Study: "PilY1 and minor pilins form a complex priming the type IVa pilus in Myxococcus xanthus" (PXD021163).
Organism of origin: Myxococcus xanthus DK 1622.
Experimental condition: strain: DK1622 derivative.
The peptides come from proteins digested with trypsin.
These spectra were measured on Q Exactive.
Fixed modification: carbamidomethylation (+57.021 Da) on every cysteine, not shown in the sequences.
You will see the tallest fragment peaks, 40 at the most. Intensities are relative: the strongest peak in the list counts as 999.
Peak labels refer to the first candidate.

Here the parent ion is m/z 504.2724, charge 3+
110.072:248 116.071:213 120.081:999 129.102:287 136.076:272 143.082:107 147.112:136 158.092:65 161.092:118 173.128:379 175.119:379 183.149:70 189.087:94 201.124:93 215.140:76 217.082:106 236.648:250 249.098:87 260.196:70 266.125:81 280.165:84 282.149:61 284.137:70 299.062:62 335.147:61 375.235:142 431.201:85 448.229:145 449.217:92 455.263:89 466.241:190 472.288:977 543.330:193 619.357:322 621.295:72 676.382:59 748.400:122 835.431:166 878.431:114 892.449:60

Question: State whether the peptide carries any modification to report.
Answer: Modifications to report: none.

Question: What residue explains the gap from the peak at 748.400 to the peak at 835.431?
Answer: They sit 87.031 apart, and that matches serine (S) (residue mass 87.032).

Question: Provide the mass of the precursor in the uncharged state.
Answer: Using (m/z − 1.00728) × 3, the mass is 1509.795 Da.

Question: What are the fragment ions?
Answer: 110.072: imm(H); 120.081: imm(F); 158.092: y1-NH3; 173.128: int(SL-CO); 175.119: y1; 189.087: int(SE-CO); 201.124: int(SL); 217.082: int(SE); 236.648: y4++; 249.098: b2-NH3; 266.125: b2; 282.149: b5++; 335.147: b3-H2O; 375.235: y3; 448.229: b4-H2O; 449.217: b4-NH3; 455.263: y4-NH3; 466.241: b4; 472.288: y4; 619.357: y5; 676.382: b6; 748.400: y6; 835.431: y7; 892.449: b8

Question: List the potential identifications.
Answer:
  QHSLPLSEFPSLR (prob. 99%)

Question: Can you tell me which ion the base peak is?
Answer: Identity of m/z 120.081: imm(F) - the immonium ion of phenylalanine.

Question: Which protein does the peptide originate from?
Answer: Sigma-54 dependent transcriptional regulator, Fis family (MXAN_1565, Q1DC06), residues 74 to 86.